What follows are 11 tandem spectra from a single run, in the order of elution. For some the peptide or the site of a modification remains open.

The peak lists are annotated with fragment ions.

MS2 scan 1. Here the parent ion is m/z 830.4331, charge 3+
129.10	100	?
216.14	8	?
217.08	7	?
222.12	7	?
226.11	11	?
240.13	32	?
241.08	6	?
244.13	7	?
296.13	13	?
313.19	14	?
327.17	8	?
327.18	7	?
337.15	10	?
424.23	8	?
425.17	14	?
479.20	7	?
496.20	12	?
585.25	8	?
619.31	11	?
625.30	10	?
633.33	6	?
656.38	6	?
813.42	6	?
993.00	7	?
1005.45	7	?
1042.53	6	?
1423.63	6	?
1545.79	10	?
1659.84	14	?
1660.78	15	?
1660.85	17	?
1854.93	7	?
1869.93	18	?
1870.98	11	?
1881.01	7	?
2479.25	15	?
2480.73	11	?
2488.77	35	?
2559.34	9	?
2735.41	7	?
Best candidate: unassigned

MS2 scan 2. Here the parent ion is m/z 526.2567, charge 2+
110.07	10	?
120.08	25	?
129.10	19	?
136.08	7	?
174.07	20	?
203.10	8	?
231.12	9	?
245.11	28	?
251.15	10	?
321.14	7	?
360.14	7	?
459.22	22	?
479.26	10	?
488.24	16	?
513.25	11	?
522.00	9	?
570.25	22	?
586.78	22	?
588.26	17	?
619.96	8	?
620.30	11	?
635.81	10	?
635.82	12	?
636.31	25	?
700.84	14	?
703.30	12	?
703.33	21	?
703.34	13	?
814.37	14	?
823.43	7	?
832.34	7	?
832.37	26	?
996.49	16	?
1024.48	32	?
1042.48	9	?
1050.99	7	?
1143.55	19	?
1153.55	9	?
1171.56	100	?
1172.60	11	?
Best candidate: no peptide assigned

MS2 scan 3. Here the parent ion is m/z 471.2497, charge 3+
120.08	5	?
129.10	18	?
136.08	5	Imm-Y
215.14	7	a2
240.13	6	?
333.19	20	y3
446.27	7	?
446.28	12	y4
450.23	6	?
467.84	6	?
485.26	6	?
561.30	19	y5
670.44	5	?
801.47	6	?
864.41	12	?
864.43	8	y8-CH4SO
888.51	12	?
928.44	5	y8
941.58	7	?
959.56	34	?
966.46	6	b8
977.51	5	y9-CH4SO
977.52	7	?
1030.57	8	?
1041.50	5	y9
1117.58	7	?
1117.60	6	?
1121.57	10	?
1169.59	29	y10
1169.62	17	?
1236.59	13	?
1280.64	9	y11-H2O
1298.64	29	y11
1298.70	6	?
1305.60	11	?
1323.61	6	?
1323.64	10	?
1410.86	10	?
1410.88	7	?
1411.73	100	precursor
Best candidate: LEKLGYM(ox)DLASR - 99%

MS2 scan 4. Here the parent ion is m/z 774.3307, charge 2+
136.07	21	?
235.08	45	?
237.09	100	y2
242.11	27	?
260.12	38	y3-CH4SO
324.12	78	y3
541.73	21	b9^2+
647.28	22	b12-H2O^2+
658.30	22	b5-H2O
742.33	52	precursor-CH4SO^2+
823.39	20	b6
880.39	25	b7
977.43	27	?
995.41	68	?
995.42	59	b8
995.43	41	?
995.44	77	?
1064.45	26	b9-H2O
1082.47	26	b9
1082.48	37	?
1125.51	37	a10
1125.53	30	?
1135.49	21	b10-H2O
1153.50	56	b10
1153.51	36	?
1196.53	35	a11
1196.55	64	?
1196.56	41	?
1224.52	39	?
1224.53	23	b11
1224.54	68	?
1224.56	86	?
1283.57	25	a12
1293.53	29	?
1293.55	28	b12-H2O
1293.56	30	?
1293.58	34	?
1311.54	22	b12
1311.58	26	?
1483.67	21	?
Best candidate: ENERFFGDSAASM(ox)A - 99%

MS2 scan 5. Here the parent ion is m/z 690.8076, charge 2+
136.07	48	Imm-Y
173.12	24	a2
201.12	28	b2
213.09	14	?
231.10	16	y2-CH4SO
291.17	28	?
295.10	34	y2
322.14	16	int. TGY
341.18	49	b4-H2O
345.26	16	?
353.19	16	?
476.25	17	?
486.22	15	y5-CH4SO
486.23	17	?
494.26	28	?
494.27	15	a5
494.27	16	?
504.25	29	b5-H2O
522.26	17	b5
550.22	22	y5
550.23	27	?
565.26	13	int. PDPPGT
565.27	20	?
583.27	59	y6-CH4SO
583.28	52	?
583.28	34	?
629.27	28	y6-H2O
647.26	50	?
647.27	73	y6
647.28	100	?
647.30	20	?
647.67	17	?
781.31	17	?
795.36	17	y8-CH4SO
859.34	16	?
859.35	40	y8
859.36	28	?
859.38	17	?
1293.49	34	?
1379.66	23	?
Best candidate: SITGYPDPPGTM(ox)E - 90%

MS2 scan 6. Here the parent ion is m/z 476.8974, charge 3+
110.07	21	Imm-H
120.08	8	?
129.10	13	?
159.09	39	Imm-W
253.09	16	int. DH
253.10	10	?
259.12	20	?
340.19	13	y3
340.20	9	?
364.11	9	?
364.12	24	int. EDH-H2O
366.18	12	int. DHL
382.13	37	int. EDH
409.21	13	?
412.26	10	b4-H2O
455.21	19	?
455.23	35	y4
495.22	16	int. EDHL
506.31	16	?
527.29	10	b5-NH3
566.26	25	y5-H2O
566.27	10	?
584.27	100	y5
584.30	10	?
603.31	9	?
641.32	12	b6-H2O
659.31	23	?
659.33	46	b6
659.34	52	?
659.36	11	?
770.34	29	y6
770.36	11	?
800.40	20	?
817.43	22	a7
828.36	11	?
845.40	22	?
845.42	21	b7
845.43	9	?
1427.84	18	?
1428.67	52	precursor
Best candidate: KSLTNDWEDHLA - 90%

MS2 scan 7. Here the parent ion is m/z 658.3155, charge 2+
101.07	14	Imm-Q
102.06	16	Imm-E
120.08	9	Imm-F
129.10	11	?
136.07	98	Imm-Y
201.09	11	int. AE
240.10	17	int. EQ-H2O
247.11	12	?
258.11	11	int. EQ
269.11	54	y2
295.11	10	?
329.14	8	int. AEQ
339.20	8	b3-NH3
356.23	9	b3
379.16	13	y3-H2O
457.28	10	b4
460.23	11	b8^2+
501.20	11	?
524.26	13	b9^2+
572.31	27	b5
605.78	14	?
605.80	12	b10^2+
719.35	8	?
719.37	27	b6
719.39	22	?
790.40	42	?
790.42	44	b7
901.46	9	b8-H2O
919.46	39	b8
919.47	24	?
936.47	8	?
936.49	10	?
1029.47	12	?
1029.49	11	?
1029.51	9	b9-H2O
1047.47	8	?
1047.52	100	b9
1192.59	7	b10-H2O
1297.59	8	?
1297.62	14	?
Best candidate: KNLTDFAEQYS - 99%

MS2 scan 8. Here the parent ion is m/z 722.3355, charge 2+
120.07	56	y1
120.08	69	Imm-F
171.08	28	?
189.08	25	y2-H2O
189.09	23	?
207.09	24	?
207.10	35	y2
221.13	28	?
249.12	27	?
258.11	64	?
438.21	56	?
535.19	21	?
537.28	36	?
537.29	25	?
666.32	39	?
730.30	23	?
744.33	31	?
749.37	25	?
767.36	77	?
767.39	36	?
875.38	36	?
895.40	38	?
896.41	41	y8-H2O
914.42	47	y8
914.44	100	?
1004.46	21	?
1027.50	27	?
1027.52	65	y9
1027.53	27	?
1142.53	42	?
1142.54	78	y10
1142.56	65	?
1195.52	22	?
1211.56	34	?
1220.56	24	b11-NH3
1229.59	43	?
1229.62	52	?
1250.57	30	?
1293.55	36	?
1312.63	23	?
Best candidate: GPM(ox)DISEKLFCST - 85%

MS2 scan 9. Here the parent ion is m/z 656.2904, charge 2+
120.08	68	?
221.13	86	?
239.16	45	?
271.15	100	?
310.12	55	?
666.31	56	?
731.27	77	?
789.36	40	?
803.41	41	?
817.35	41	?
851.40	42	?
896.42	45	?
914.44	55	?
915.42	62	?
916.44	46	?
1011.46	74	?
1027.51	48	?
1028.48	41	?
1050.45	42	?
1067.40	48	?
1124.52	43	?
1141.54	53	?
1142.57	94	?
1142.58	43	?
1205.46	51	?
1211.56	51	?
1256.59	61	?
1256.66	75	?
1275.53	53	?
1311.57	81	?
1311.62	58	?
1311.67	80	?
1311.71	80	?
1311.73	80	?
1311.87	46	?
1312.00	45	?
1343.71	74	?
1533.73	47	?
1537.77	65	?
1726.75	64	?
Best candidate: none found

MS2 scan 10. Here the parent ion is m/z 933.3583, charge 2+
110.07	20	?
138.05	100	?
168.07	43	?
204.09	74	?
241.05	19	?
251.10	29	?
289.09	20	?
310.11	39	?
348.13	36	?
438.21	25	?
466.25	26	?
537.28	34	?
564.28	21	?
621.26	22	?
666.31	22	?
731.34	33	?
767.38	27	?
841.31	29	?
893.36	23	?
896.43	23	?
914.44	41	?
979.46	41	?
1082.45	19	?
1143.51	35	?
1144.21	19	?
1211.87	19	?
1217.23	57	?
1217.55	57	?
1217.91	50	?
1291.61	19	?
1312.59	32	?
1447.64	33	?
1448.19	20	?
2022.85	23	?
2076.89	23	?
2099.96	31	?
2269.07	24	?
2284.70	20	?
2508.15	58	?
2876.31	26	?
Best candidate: unidentified

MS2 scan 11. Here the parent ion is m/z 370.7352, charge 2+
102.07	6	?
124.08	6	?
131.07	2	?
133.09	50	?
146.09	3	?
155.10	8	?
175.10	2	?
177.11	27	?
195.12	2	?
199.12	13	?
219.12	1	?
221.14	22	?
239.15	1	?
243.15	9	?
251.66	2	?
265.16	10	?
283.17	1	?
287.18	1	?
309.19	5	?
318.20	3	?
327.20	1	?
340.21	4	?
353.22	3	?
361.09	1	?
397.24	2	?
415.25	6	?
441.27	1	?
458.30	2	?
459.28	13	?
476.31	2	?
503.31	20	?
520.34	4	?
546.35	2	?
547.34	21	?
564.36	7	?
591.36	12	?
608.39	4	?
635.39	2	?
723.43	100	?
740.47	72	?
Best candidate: unidentified

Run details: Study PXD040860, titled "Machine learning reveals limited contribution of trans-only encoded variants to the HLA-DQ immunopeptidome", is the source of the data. Sample source (organism): Homo sapiens. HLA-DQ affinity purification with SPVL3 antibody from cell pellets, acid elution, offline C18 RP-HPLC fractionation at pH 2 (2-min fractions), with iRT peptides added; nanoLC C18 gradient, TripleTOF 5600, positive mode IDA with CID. Experimental condition: run type: fraction series; strain: IHW09061; material: HLA-homozygous B lymphoblastoid cells; medium: RPMI with 15% fetal bovine serum and sodium pyruvate; extract: HLA-DQ-bound peptides (SPVL3 antibody affinity eluate); fraction: RP-HPLC fraction 20. Protease: none. Measured on TripleTOF 5600.